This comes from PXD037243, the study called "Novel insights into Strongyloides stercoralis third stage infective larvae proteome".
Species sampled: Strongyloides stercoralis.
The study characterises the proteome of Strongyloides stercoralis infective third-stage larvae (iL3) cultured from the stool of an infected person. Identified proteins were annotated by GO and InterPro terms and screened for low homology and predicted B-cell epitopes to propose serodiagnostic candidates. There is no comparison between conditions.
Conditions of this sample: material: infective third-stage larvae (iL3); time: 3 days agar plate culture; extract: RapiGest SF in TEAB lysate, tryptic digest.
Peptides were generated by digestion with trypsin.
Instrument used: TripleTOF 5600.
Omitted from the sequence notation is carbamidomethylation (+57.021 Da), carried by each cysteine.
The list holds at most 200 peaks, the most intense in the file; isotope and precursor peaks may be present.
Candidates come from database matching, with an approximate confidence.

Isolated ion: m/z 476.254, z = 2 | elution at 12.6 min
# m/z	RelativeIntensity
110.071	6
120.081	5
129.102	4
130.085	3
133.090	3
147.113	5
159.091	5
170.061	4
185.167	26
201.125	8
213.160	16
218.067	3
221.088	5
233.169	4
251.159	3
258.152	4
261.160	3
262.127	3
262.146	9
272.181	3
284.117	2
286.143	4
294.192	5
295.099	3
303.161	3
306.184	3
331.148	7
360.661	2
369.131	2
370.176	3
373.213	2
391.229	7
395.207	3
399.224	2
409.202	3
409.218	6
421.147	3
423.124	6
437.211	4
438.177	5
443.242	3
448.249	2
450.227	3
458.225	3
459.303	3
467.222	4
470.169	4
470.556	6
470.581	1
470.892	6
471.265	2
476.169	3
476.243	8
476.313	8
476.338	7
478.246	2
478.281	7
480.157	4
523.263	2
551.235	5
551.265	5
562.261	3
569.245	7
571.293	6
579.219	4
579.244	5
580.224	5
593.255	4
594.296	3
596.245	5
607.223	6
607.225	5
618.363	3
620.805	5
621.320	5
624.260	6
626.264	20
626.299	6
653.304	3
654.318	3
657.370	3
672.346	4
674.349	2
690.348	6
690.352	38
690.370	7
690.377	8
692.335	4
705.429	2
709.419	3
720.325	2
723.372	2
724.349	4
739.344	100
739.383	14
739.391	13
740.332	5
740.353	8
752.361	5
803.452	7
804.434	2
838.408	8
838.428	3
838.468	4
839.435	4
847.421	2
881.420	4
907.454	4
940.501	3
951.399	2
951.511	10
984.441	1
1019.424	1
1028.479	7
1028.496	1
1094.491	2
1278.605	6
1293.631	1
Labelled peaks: immonium F at 120.081 | y1-H2O at 129.102 | y1-NH3 at 130.085 | y1 at 147.113 | a2 at 185.167 | b2 at 213.160 | y6^2 at 370.176 | y3 at 409.202 | internal-GCFD at 480.157 | y4-H2O at 551.235 | y4 at 569.245 | y5 at 626.264 | b6-H2O at 672.346 | b6 at 690.370 | y6 at 739.344 | y7 at 838.408
Candidate: LVLGCFDK [99%]
Mods: only the fixed ones
Elemental formula: C43H70N10O12S
Share of listed intensity explained: 32%
Bond coverage: 7 of 7
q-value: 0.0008
Source protein: Acyl carrier protein (A0A0K0EE55)
Position in protein: 66-73
Protein's organism: Strongyloides stercoralis